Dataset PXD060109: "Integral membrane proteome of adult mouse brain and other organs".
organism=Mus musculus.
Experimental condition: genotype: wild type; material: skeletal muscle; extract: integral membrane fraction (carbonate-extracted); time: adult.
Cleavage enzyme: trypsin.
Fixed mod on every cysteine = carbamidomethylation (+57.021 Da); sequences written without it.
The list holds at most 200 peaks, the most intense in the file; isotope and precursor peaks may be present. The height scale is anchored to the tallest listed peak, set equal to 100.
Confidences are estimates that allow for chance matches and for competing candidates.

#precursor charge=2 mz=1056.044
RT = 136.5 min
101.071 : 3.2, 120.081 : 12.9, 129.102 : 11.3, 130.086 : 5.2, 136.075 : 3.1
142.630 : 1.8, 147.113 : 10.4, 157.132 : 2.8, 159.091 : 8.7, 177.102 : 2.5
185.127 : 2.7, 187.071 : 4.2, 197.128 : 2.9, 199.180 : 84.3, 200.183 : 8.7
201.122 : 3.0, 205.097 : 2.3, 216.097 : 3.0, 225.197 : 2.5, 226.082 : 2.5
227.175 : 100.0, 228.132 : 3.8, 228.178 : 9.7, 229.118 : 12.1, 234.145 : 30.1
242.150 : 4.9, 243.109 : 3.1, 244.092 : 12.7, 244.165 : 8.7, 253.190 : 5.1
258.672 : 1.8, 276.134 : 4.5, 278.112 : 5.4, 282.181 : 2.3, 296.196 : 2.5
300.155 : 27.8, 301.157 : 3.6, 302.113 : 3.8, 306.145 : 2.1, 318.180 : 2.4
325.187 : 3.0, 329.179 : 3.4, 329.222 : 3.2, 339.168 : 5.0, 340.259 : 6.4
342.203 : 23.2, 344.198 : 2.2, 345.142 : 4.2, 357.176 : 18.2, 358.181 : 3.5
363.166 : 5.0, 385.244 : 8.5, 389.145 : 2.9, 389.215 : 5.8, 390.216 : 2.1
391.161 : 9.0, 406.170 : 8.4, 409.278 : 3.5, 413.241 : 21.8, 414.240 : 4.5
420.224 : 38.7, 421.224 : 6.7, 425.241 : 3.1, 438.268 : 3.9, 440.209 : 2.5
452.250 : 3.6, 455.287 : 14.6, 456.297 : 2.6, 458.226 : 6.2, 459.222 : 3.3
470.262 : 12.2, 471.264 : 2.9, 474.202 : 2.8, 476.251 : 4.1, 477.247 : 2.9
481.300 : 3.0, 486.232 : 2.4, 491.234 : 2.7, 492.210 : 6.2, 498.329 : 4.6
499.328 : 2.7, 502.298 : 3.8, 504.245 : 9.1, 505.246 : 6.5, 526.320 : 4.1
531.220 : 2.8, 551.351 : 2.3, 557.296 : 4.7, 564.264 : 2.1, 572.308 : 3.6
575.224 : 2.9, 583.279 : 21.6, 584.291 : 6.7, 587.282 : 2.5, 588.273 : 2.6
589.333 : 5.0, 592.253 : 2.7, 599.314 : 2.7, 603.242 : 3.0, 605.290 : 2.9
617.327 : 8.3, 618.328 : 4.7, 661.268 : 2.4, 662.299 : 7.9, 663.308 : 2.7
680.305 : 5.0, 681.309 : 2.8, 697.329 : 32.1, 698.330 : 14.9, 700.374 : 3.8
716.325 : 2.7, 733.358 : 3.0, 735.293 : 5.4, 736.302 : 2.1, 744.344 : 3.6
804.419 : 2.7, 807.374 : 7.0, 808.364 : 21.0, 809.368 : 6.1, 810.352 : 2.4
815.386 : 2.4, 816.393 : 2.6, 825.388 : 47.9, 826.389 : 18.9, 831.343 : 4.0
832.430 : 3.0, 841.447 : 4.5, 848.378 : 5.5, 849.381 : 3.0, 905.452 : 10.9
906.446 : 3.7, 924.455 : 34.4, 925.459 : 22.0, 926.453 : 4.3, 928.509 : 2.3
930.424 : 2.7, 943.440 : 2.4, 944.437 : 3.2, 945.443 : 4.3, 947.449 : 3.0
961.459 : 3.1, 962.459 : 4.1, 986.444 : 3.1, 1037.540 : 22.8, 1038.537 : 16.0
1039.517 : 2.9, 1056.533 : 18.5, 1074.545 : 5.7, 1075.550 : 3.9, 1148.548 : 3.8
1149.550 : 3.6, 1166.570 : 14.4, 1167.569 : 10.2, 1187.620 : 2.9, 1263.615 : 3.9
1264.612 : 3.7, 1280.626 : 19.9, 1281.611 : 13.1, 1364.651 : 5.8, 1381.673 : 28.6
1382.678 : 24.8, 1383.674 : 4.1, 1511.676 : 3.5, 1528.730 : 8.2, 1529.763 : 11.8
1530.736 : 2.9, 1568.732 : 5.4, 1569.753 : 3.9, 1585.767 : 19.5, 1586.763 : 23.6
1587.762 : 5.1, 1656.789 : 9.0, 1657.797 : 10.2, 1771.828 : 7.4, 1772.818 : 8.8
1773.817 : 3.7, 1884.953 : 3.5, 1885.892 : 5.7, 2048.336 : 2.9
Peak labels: 147.113: y1+ | 234.145: y2+ | 420.224: y3+ | 697.329: y5+ | 825.388: y6+ | 924.455: y7+ | 1037.540: y8+ | 1280.626: y10+ | 1381.673: y11+ | 1528.730: y12+ | 1585.767: y13+ | 1656.789: y14+ | 1771.828: y15+ | 227.175: b2+ | 340.259: b3+ | 455.287: b4+ | 526.320: b5+ | 1074.545: b10+ | 1187.620: b11+ | 129.102: y1-H2O+ | 130.086: y1-NH3+ | 680.305: y5-NH3+ | 807.374: y6-H2O+ | 808.364: y6-NH3+ | 1364.651: y11-NH3+ | 1568.732: y13-NH3+ | 199.180: a2+ | 498.329: a5+ | 177.102: internal GF-CO | 187.071: internal DA | 201.122: internal LD-CO | 205.097: internal GF | 216.097: internal TN | 226.082: internal NE-H2O | 228.132: internal VQ | 229.118: internal LD | 243.109: internal QN | 244.092: internal NE | 276.134: internal AGF | 278.112: internal NY | 300.155: internal LDA | 306.145: internal GFT | 339.168: internal NEL-H2O | 342.203: internal LLD | 345.142: internal TNE | 357.176: internal NEL | 363.166: internal FTN | 391.161: internal DAGF | 406.170: internal QNY | 413.241: internal LLDA | 458.226: internal TNEL | 470.262: internal ELVQ | 492.210: internal FTNE | 592.253: internal QNYW | 101.071: immonium Q | 120.081: immonium F | 136.075: immonium Y | 159.091: immonium W | 200.183: a2+ M+1 | 228.178: b2+ M+1 | 301.157: internal LDA M+1 | 358.181: internal NEL M+1 | 414.240: internal LLDA M+1 | 421.224: y3+ M+1 | 471.264: internal ELVQ M+1 | 499.328: a5+ M+1 | 681.309: y5-NH3+ M+1 | 698.330: y5+ M+1 | 809.368: y6-NH3+ M+1 | 826.389: y6+ M+1 | 925.459: y7+ M+1 | 1038.537: y8+ M+1 | 1075.550: b10+ M+1 | 1382.678: y11+ M+1 | 1383.674: y11+ M+2 | 1586.763: y13+ M+1 | 1587.762: y13+ M+2 | 1657.797: y14+ M+1 | 1772.818: y15+ M+1 | 1773.817: y15+ M+2
Suggested sequence: ILLDAGFTNELVQNYWSK
Confidence: confident
Molecular formula: C98H147N23O29; Monoisotopic mass: 2110.0735 Da; Bonds covered: 14 of 17; From protein: Voltage-dependent calcium channel subunit alpha-2/delta-1 (Cacna2d1, O08532); Location: 705-722; Observed mass: 2110.073 Da; Order not fixed by the main ion series: N9-E10, N14-Y15